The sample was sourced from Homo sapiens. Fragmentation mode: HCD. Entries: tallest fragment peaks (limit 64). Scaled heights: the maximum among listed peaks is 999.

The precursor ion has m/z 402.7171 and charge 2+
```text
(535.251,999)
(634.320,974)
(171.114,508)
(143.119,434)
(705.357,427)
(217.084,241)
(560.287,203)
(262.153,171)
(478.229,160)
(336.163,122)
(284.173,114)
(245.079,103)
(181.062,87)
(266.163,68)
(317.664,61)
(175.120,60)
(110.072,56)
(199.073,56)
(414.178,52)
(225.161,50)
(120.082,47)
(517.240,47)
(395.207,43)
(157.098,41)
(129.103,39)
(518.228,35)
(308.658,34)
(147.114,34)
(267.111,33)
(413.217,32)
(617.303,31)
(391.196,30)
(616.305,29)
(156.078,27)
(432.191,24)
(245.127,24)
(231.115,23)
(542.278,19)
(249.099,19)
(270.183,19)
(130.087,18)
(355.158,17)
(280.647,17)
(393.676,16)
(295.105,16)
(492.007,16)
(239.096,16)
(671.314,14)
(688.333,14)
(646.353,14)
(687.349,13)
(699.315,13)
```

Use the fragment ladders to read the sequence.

Charge 2+ and m/z 402.7171 put the neutral mass of the precursor at 803.420 Da.

y series, C-terminal residue first, counted from water plus a proton (19.018):
y1 175.120: +156.102 = R
y2 262.153: +87.033 = S
y3 391.196: +129.043 = E
y4 478.229: +87.033 = S
y5 535.251: +57.022 = G
y6 634.320: +99.069 = V
y7 705.357: +71.037 = A
Step from the last y ion to MH+: 99.07 = V

The b series is read from the N-terminus and starts from a proton (1.007):
b2 171.114: +170.107 = possibly A + V, or G + L/I (order not shown)
b3 270.183: +99.069 = V

Assigned peptide VAVGSESR, theoretical mass 803.414 Da.

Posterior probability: 0.99
Fragment annotation:
y5: 535.25
y6: 634.32
b2: 171.11
a2: 143.12
y7: 705.36
internal SE: 217.08
y2: 262.15
y4: 478.23
y6++: 317.66
y1: 175.12
internal SE-H2O: 199.07
y5-H2O: 517.24
internal VG: 157.10
internal VG-CO: 129.10
y5-NH3: 518.23
y6-H2O++: 308.66
y3: 391.20
y6-H2O: 616.31
y2-NH3: 245.13
b3: 270.18
y7-NH3: 688.33
y7-H2O: 687.35